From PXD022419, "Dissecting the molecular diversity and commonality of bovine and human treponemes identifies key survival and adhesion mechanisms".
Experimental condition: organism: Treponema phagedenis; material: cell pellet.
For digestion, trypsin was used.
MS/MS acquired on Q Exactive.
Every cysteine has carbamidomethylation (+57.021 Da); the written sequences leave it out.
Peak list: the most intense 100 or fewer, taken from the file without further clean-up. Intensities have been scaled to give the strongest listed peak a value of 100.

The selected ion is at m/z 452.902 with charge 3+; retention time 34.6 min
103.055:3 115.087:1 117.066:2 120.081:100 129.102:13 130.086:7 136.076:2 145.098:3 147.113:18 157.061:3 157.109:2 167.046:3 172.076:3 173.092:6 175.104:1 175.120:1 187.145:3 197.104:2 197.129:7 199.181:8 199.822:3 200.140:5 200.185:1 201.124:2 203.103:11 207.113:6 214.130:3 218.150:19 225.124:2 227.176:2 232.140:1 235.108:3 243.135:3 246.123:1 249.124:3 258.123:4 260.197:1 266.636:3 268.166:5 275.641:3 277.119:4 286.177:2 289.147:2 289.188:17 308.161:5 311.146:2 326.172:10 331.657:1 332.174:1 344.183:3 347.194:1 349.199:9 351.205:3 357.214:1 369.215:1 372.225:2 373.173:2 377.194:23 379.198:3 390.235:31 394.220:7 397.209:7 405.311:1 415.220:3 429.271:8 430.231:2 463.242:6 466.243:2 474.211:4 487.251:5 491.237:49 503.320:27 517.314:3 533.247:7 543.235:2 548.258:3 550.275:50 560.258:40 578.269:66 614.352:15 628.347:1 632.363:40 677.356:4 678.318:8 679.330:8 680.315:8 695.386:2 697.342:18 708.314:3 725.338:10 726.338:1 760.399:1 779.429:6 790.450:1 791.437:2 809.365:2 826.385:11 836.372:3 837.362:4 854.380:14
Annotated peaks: 147.113 [y_1], 218.150 [y_2], 289.188 [y_3], 145.098 [y_3^2+], 390.235 [y_4], 503.320 [y_5], 632.363 [y_6], 779.429 [y_7], 214.130 [b_2], 377.194 [b_3], 491.237 [b_4], 246.123 [b_4^2+], 578.269 [b_5], 725.338 [b_6], 854.380 [b_7], 129.102 [y_1-H2O], 130.086 [y_1-NH3], 200.140 [y_2-H2O], 201.124 [y_2-NH3], 372.225 [y_4-H2O], 614.352 [y_6-H2O], 197.104 [b_2-NH3], 474.211 [b_4-NH3], 560.258 [b_5-H2O], 708.314 [b_6-NH3], 836.372 [b_7-H2O], 837.362 [b_7-NH3], 349.199 [a_3], 463.242 [a_4], 550.275 [a_5], 697.342 [a_6], 826.385 [a_7], 173.092 [int. TA], 207.113 [int. SF-CO], 225.124 [int. EI-H2O], 235.108 [int. SF], 243.135 [int. EI], 249.124 [int. FE-CO], 268.166 [int. ITA-H2O], 277.119 [int. FE], 286.177 [int. ITA], 326.172 [int. EIT-H2O], 344.183 [int. EIT], 357.214 [int. ITAA], 415.220 [int. EITA], 120.081 [F immonium], 136.076 [Y immonium], 726.338 [b_6 iso1]
Best hit: RGYNSFEITAAK
Conf.: secure
Theoretical neutral mass: 1355.6834 Da | Cleavages seen: 10 of 11 | Protein match: Flagellar filament outer layer protein FlaA (FUT82_03555, A0A0B7GZY4) | Stretches of unproven order: R1-G2